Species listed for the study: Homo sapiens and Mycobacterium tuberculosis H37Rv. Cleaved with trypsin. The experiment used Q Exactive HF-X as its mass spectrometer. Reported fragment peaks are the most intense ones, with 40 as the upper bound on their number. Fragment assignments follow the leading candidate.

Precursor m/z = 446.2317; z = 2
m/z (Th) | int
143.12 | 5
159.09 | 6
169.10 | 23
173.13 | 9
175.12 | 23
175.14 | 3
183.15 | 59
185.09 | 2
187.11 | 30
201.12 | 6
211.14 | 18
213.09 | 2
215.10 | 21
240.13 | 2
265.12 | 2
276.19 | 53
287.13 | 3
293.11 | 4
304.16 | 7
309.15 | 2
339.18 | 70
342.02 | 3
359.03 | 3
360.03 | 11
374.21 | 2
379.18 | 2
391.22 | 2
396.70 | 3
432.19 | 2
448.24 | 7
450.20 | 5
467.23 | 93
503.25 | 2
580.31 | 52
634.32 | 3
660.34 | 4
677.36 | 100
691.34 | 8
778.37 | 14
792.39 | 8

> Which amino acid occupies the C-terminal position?
R, that is, arginine.

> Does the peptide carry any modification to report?
No, nothing to report.

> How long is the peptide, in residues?
The peptide has 7 residues.

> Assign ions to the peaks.
y1 +R = 175.12; y2 +E = 304.16; y3 +Y = 467.23; y4 +I = 580.31; y5 +P = 677.36; y5 2+ = 339.18; y6 +D = 792.39; y6 2+ = 396.70; b2 +VD = 215.10; y2-NH3 = 287.13; y3-NH3 = 450.20; y5-NH3 = 660.34; a2 = 187.11; internal PI-CO = 183.15; internal DP-CO = 185.09; internal PI = 211.14; internal DP = 213.09; internal YE-CO = 265.12; internal YE = 293.11; internal PIY = 374.21; internal PIYE = 503.25

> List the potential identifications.
1. VDPIYER - secure

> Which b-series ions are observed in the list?
b2.

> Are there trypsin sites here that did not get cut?
It has none.

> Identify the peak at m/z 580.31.
m/z 580.31: y4, the last 4 residues (IYER), charge 1+.